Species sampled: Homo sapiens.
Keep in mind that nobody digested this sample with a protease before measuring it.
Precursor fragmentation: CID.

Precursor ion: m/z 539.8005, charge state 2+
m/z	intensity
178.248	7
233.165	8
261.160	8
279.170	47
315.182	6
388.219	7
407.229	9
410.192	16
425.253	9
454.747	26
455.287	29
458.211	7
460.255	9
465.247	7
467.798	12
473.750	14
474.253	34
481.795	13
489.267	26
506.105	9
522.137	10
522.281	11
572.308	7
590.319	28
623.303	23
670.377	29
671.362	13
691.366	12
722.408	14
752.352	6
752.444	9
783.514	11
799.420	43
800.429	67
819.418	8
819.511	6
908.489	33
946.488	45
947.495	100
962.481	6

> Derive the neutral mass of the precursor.
1077.586 Da [(m/z − 1.00728) × 2].

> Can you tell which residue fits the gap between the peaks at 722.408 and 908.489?
Delta = 186.081; match: tryptophan (W) (residue mass 186.079).

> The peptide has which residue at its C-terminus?
Leucine or isoleucine, written L/I.

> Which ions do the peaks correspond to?
y2+ 279.170, y6+ 722.408, y7+ 908.489, y7++ 454.747, b7+ 800.429, b8+ 947.495, b8++ 474.253, y2-H2O+ 261.160, b8-H2O++ 465.247, int(WK) 315.182

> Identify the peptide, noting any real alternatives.
GLWKDSLFL
Estimated probability: 99%
Likely interfering peptide: VLLESEQFL [z=2] - y3+ 407.229, b4+ 455.287, y5+ 623.303, b6+ 671.362, b7+ 799.420, b8+ 946.488